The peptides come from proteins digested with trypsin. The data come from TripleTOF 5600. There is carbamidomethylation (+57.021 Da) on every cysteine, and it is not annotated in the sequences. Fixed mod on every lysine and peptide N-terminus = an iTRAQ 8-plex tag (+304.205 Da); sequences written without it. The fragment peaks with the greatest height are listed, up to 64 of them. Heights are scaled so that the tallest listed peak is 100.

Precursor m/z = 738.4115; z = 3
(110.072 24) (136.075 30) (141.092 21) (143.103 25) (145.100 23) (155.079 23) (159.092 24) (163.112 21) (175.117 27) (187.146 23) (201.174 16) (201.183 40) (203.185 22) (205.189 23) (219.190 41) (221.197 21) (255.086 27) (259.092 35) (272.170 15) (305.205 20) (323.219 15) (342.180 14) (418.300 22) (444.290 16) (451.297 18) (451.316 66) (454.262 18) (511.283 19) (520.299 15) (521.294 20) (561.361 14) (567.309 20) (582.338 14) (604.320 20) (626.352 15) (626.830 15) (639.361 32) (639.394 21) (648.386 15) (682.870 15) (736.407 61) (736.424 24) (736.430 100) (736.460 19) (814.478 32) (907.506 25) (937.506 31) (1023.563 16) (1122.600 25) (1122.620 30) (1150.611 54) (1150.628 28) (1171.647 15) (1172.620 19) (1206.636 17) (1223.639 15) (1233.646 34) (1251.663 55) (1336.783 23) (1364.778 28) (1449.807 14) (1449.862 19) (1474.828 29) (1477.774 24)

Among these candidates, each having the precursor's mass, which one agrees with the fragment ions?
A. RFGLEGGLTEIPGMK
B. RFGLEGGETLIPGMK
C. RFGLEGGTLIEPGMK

B - RFGLEGGETLIPGMK.

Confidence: 99%
Matched peaks:
y1 451.316
b5^2+ 454.262
b7^2+ 511.283
b8-NH3^2+ 567.309
b3-NH3 648.386
b10^2+ 682.870
y4 736.430
a8 1122.620
b8 1150.611
b9-H2O 1233.646
b9 1251.663